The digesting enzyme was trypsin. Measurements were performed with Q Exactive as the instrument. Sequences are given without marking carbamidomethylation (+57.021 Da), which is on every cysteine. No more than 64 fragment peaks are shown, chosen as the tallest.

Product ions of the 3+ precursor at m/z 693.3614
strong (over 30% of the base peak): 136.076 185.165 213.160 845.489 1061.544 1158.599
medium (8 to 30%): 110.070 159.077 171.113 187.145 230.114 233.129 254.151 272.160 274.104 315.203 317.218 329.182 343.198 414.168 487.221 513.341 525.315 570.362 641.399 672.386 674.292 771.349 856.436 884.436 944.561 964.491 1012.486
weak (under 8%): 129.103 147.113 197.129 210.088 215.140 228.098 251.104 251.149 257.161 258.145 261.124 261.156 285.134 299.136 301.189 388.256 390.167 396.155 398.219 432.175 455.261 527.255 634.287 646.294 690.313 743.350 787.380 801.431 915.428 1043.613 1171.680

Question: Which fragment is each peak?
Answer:
mz,ion
110.070,Imm-H
129.103,y(1)-18
136.076,Imm-Y
147.113,y(1)
159.077,internal GT
171.113,internal LG
185.165,a(2)
213.160,b(2)
233.129,internal YP-28
251.149,internal HL
257.161,y(2)-18
258.145,y(2)-17
261.124,internal YP
274.104,internal SAD
285.134,internal FH
388.256,y(3)
390.167,internal PYE
398.219,internal FHL
487.221,internal PPYE
525.315,y(4)
634.287,internal PPYEF
672.386,y(5)
674.292,internal PYEFH
771.349,internal PPYEFH
787.380,internal PYEFHL
801.431,y(6)
964.491,y(7)
1061.544,y(8)
1158.599,y(9)

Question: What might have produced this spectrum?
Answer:
1) IVLGTSADYPPYEFHLQK, 99%
Likely also present: ITGAVVGFAGPVGLK [z=2] - b(2) 215.140, b(3) 272.160, y(3) 317.218, b(4) 343.198, y(5) 513.341, y(6) 570.362, y(7) 641.399, y(9) 845.489, y(10) 944.561, y(13) 1171.680